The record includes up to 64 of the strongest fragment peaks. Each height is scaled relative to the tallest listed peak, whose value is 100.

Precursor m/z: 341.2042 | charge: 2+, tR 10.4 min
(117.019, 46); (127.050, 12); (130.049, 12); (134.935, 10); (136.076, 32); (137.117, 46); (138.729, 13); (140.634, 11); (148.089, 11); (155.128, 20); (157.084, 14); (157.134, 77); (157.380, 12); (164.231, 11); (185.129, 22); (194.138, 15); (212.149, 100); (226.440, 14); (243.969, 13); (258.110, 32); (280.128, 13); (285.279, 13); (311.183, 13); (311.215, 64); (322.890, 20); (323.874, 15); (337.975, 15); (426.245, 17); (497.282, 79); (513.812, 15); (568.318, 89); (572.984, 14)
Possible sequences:
- LAADVGK[+8.0142] (prob. 99%)
Monoisotopic mass: 680.3948 Da
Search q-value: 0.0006
Neutral mass: 680.394 Da
Order not fixed by the main ion series: none
Assignments: y1 155.128; y2 212.149; y3 311.215; y4 426.245; y5 497.282; y6 568.318; b2 185.129; y1-H2O 137.117; y2-H2O 194.138; a2 157.134; int. AAD 258.110

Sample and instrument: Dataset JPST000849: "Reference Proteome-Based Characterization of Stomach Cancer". The sample originates from Homo sapiens. Recorded for this sample: strain: SNU-5; material: cells; health: stomach cancer; fraction: fraction 7. Digested with trypsin. Precursors were fragmented using HCD; instrument: Q Exactive.